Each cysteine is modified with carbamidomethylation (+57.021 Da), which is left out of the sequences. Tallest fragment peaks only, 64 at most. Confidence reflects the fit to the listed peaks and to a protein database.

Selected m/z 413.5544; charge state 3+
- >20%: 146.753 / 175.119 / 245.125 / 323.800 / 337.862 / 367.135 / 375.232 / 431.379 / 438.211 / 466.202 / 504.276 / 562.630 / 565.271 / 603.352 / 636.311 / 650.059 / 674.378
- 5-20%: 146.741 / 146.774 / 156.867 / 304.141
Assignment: HDGGVVAVELSR - very strong, 99%
Modifications: none; Mass error: -0.1 ppm; Bond coverage: 7 of 11; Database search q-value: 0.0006
Peak assignments:
  175.12 y1+
  245.13 y2-NH3+
  367.14 b4+
  375.23 y3+
  438.21 a5+
  466.20 b5+
  504.28 y4+
  565.27 b6+
  603.35 y5+
  636.31 b7+
  674.38 y6+

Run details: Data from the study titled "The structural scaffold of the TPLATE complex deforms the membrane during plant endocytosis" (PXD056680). In terms of species, the sample is from Arabidopsis thaliana. Peptides were generated by digestion with trypsin.